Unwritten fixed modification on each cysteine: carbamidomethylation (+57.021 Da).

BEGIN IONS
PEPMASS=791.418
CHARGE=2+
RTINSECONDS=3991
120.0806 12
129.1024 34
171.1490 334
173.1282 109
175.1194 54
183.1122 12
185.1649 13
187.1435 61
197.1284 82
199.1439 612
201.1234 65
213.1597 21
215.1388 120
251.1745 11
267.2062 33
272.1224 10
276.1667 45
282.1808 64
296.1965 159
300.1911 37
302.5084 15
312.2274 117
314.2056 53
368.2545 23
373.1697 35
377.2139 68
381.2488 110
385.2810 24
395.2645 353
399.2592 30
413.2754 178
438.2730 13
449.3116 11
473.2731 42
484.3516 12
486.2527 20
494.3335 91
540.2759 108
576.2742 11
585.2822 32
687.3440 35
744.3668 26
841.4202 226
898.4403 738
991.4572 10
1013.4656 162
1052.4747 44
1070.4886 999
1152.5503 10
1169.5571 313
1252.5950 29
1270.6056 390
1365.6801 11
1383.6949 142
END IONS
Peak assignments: y1 at 175.1194, y2 at 276.1667, y3 at 377.2139, y4 at 540.2759, y5 at 687.3440, y6 at 744.3668, y7 at 841.4202, y8 at 898.4403, y9 at 1013.4656, y10 at 1070.4886, y11 at 1169.5571, y11^2 at 585.2822, y12 at 1270.6056, y13 at 1383.6949, b2 at 199.1439, b3 at 312.2274, b4 at 413.2754, y10-H2O at 1052.4747, y11-H2O^2 at 576.2742, y12-H2O at 1252.5950, y13-H2O at 1365.6801, b4-H2O at 395.2645, b5-H2O at 494.3335, a2 at 171.1490, a4 at 385.2810, internal-TV-CO at 173.1282, internal-TV-H2O at 183.1122, internal-VI-CO at 185.1649, internal-IT-CO at 187.1435, internal-IT-H2O at 197.1284, internal-TV at 201.1234, internal-VI at 213.1597, internal-IT at 215.1388, internal-VGD at 272.1224, internal-VIT-H2O at 296.1965, internal-VIT at 314.2056, internal-TVGD at 373.1697, immonium F at 120.0806
Best match: VVITVGDGPGFYTTR
How sure: 0.99
Modifications: none
Share of listed intensity explained: 93%
Bonds covered: 13 of 14
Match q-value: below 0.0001
Species: Nasonia vitripennis
Order not fixed by the main ion series: none

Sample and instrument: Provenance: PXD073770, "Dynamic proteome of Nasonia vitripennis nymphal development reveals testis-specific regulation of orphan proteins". Species: Nasonia vitripennis. The sample was digested using trypsin. Acquisition was done on Q Exactive HF.